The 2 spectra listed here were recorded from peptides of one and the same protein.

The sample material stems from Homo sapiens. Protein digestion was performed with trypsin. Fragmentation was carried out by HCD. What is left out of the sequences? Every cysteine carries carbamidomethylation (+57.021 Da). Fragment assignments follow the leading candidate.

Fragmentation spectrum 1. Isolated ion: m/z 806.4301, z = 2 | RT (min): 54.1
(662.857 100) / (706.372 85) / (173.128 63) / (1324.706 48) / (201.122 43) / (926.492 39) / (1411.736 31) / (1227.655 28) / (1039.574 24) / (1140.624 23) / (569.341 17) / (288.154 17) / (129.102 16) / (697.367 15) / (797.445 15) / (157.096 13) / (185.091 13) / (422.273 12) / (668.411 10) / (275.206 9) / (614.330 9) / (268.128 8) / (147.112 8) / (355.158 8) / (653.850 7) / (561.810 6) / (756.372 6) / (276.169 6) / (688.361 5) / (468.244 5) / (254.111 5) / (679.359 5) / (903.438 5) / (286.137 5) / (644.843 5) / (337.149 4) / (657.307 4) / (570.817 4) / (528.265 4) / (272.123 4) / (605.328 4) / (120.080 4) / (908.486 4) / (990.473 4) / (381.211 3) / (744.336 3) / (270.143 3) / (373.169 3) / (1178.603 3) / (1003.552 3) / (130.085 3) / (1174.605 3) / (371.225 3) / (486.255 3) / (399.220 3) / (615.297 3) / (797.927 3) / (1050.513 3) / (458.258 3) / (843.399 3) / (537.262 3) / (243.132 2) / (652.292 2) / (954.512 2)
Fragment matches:
  120.080 F immonium
  129.102 y1-H2O
  130.085 y1-NH3
  147.112 y1
  157.096 int. SP-CO
  173.128 a2
  185.091 int. SP
  201.122 b2
  243.132 int. IE
  254.111 int. SPS-H2O
  268.128 int. PST-H2O
  270.143 b3-H2O
  272.123 int. SPS
  275.206 y2
  276.169 int. FK
  286.137 int. PST
  288.154 b3
  373.169 int. SPST
  399.220 int. PSTI
  422.273 y3
  528.265 int. PSTIE
  561.810 y9-H2O++
  569.341 y4
  570.817 y9++
  605.328 y10-H2O++
  614.330 y10++
  653.850 y11-H2O++
  657.307 int. PSTIEE
  662.857 y11++
  668.411 y5
  697.367 y12-H2O++
  706.372 y12++
  797.445 y6
  908.486 y7-H2O
  926.492 y7
  1039.574 y8
  1140.624 y9
  1227.655 y10
  1324.706 y11
  1411.736 y12
First choice: SISPSTIEEVFFKK
Probability: 0.99
Close rivals: -

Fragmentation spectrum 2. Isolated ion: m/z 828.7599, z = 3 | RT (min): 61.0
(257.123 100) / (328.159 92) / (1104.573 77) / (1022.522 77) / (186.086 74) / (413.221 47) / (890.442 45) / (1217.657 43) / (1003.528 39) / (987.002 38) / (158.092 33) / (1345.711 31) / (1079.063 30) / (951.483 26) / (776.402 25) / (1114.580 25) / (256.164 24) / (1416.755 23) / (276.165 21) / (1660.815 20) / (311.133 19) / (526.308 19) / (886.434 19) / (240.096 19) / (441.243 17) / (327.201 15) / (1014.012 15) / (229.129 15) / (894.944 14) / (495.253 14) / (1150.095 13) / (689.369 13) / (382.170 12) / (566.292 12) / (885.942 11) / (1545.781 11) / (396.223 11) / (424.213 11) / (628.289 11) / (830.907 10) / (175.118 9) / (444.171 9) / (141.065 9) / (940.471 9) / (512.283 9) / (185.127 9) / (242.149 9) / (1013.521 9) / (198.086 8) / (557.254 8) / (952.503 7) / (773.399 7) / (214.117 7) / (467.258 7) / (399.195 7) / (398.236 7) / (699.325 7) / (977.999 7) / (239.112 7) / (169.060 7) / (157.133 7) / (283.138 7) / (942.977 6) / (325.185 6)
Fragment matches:
  157.133 int. AI-CO
  158.092 a2
  169.060 b2-NH3
  175.118 y1
  185.127 int. AI
  186.086 b2
  214.117 int. AAA
  229.129 a3
  239.112 b3-H2O
  240.096 b3-NH3
  242.149 int. LQ
  256.164 int. AAI
  257.123 b3
  276.165 y2
  311.133 b4-NH3
  327.201 int. AAAI
  328.159 b4
  413.221 y3
  424.213 b5-NH3
  441.243 b5
  444.171 int. QDEA
  495.253 b6-NH3
  512.283 b6
  526.308 y4
  566.292 b7-NH3
  689.369 y5
  773.399 y13++
  776.402 y6
  830.907 y14++
  885.942 y15-H2O++
  886.434 y15-NH3++
  890.442 y7
  894.944 y15++
  942.977 y16-NH3++
  951.483 y16++
  977.999 y17-H2O++
  987.002 y17++
  1003.528 y8
  1013.521 y18-H2O++
  1014.012 y18-NH3++
  1022.522 y18++
  1079.063 y19++
  1104.573 y9
  1114.580 y20++
  1150.095 y21++
  1217.657 y10
  1345.711 y11
  1416.755 y12
  1545.781 y13
  1660.815 y14
First choice: NAAAIAALQDEAQLTLNSYIHTR
Probability: 0.99
Close rivals: -

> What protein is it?
Nuclear receptor subfamily 2 group E member 1 (NR2E1, Q9Y466).

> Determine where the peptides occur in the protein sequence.
NAAAIAALQDEAQLTLNSYIHTR (310-332), SISPSTIEEVFFKK (352-365).

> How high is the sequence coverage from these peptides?
They cover 10% of the protein, 37 of its 385 residues.